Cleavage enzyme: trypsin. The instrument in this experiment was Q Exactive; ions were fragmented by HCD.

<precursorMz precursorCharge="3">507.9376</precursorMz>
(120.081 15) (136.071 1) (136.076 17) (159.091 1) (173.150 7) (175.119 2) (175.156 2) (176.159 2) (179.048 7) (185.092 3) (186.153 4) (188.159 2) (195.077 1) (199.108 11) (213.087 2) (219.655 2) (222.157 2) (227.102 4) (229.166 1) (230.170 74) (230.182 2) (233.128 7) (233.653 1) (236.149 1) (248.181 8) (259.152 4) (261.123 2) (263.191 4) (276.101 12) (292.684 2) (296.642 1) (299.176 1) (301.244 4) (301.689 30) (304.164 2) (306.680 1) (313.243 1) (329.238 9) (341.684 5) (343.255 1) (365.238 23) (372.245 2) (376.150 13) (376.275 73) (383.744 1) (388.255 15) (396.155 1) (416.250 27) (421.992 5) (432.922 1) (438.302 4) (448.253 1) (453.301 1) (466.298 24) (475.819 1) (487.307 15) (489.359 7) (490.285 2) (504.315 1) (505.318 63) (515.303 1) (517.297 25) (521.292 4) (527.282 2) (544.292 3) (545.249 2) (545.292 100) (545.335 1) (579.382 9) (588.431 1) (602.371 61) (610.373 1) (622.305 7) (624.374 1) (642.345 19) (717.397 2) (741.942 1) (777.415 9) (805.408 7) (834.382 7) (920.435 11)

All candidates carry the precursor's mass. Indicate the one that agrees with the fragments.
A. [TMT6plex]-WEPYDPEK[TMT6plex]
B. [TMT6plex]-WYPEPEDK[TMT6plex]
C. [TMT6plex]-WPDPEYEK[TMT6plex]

Which one? A, [TMT6plex]-WEPYDPEK[TMT6plex].

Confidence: almost certain
Fragment ions: 545.292 -> b2 | 230.170 -> intact tag | 376.275 -> y1 | 505.318 -> y2 | 602.371 -> y3 | 301.689 -> y3 2+ | 416.250 -> b1 | 517.297 -> a2 | 642.345 -> b3 | 136.076 -> immonium Y | 388.255 -> a1 | 487.307 -> y2-H2O | 376.150 -> PYD internal | 920.435 -> b5 | 199.108 -> EP-CO internal | 777.415 -> a4 | 233.128 -> PY-CO internal | 805.408 -> b4 | 227.102 -> EP internal | 185.092 -> DP-CO internal | 527.282 -> b2-H2O | 717.397 -> y4 | 292.684 -> y3-H2O 2+ | 261.123 -> PY internal | 213.087 -> DP internal | 159.091 -> immonium W